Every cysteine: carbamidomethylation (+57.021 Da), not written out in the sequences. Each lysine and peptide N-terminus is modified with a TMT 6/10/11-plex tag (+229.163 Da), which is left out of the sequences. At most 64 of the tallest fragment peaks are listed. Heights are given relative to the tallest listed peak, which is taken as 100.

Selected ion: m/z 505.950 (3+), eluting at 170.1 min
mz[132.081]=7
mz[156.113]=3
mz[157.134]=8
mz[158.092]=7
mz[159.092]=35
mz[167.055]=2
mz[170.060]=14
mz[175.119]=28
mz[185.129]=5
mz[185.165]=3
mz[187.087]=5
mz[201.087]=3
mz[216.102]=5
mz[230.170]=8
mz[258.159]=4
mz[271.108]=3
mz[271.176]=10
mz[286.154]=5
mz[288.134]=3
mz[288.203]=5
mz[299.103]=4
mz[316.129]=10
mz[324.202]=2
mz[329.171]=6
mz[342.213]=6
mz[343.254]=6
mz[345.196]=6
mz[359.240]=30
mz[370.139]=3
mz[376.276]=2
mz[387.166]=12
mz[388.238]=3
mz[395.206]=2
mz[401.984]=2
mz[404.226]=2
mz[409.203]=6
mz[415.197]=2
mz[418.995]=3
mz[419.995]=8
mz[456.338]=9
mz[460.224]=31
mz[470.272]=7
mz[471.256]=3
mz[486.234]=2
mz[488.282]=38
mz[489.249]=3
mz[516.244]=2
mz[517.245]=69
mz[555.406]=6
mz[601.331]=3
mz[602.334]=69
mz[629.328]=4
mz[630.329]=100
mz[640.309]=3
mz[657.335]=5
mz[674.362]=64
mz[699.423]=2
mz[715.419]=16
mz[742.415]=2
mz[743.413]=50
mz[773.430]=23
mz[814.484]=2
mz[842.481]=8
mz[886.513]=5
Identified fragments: 175.119 is y1 | 288.203 is y2 | 359.240 is y3 | 488.282 is y4 | 674.362 is y5 | 773.430 is y6 | 886.513 is y7 | 345.196 is b1 | 460.224 is b2 | 517.245 is b3 | 630.329 is b4 | 743.413 is b5 | 842.481 is b6 | 158.092 is y1-NH3 | 271.176 is y2-NH3 | 342.213 is y3-NH3 | 470.272 is y4-H2O | 471.256 is y4-NH3 | 657.335 is y5-NH3 | 329.171 is y5-NH3 2+ | 489.249 is a3 | 602.334 is a4 | 715.419 is a5 | 814.484 is a6 | 157.134 is AI-CO internal | 185.129 is AI internal | 201.087 is EA internal | 258.159 is VW-CO internal | 286.154 is VW internal | 288.134 is WE-CO internal | 316.129 is WE internal | 387.166 is WEA internal | 415.197 is VWE internal | 486.234 is VWEA internal | 159.092 is Imm-W | 230.170 is intact tag
Best candidate: DDGLLVWEAIR, 99%
Chemical formula: C66[13C]4H111N16[15N]O20
Monoisotopic mass: 1514.8296 Da
Explained intensity: 86%
Cleavages seen: 10 of 10
Source protein: Polyunsaturated fatty acid 5-lipoxygenase (ALOX5, P09917)
Residues the ladder does not order: none

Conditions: Derived from Homo sapiens. Sample details: material: lung tissue; clinical group: never-smoker lung adenocarcinoma without EGFR or ALK alteration; extract: tryptic peptides, high-pH reversed-phase fraction, global proteome; fraction: 9. Enzyme: trypsin. The peptide ions were fragmented by HCD; the mass spectrometer was Q Exactive.